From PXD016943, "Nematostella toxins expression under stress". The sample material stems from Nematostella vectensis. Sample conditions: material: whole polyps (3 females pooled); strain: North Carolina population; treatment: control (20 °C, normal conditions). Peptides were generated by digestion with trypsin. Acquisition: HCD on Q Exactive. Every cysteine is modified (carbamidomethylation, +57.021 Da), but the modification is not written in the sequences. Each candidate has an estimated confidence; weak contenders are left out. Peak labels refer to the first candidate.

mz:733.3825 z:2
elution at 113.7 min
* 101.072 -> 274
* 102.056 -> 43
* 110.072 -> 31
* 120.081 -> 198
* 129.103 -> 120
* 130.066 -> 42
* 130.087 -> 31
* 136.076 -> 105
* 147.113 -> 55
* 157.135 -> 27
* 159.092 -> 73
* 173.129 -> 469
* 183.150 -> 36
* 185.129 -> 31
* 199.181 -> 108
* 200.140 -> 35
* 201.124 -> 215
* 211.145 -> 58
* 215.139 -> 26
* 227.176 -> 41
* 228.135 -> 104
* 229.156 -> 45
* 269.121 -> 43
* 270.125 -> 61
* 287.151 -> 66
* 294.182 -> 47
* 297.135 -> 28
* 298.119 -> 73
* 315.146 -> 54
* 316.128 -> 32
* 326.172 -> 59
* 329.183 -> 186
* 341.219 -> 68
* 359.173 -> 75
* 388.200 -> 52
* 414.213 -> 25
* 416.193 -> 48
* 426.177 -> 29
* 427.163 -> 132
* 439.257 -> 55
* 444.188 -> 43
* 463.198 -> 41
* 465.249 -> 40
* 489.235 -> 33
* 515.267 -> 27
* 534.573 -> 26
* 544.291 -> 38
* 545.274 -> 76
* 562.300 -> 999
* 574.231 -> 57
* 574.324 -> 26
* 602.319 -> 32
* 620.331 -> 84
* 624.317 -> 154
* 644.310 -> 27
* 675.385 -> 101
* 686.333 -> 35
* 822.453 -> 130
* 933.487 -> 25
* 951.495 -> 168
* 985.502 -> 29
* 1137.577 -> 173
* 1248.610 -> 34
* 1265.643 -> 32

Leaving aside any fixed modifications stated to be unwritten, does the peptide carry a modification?
No reportable modification.

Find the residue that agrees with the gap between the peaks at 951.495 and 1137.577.
The distance between the peaks is 186.082, which fits the residue mass of tryptophan (W), 186.079.

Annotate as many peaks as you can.
Imm-Q at 101.072, Imm-E at 102.056, Imm-F at 120.081, y1-H2O at 129.103, y1-NH3 at 130.087, y1 at 147.113, Imm-W at 159.092, a2 at 173.129, int. IP-CO at 183.150, int. VQ-CO at 200.140, b2 at 201.124, int. IP at 211.145, int. VQ at 228.135, int. QW-CO at 287.151, y2 at 294.182, int. WE-H2O at 298.119, int. QW at 315.146, int. WE at 316.128, b3 at 329.183, int. VQW at 414.213, int. PGNF at 416.193, int. QWE-H2O at 426.177, int. QWE at 444.188, int. WEF at 463.198, y4 at 465.249, b4 at 515.267, y5-NH3 at 545.274, y5 at 562.300, y10-H2O++ at 624.317, b5 at 644.310, y6 at 675.385, y7 at 822.453, y8-H2O at 933.487, y8 at 951.495, y9 at 1137.577, y10-NH3 at 1248.610, y10 at 1265.643

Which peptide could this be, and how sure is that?
TVQWEFIPGNFK
P(correct): 0.99

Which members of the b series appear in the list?
b2, b3, b4 and b5.